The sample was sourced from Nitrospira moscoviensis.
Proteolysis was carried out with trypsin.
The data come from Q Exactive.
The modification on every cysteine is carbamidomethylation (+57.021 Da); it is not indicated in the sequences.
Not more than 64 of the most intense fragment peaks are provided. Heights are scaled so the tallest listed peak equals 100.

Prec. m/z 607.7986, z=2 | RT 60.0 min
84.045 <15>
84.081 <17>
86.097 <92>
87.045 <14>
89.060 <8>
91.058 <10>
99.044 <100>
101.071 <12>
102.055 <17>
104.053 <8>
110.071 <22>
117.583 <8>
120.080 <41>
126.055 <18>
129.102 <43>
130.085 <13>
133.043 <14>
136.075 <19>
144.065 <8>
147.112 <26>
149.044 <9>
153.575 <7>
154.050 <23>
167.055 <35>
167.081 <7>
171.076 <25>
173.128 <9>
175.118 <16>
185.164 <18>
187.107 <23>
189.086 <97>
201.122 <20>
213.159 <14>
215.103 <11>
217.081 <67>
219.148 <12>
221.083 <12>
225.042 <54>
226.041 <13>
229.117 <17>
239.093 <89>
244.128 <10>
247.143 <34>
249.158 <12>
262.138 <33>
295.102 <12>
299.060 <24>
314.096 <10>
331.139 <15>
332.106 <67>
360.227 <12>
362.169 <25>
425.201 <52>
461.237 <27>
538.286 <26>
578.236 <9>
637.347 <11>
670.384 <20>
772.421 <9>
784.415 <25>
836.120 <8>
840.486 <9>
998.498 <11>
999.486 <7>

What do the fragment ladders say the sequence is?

Neutral precursor mass: 1213.583 Da, from m/z 607.7986 at charge 2+.

y fragments, read from the C-terminus, starting with one water and one proton (19.018):
y1 147.112: +128.094 = K
y2 262.138: +115.026 = D
y3 425.201: +163.063 = Y
y4 538.286: +113.085 = L/I
y5 637.347: +99.061 = V
y6 784.415: +147.068 = F
y8 998.498: +214.083 = tentatively D + V, order unknown
Gap from the last y ion to MH+: 216.09 = tentatively D + T, or E + S, order unknown

b-ion ladder, read starting at the N-terminus, from a single proton (1.007):
b2 217.081: +216.074 = tentatively D + T, or E + S, order unknown
b3 332.106: +115.025 = D
b5 578.236: +246.130 = tentatively F + V, order unknown

b 332.106 plus y 784.415 differs from the neutral mass plus two protons by 99.08 = V

Result: [216.074]DVFVLYDK, incomplete where a mass is shown. Mass does not tell L from I, so L stands for either.

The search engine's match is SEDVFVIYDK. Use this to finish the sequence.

SE weighs 216.075, for the gap of 216.074.
Whole peptide: calculated 1213.587 Da, measured 1213.583.

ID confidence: 0.99
Fragment assignments: y1 (147.112); y2 (262.138); y3 (425.201); y4 (538.286); y5 (637.347); y6 (784.415); y8 (998.498); b2 (217.081); b3 (332.106); b5 (578.236); y1-H2O (129.102); y1-NH3 (130.085); y2-H2O (244.128); b3-H2O (314.096); a2 (189.086); int. FVI (360.227); int. DVF (362.169); int. DVFV (461.237); imm. E-H2O (84.045); imm. K-NH3 (84.081); imm. L/I (86.097); imm. E (102.055); imm. F (120.080); imm. Y (136.075)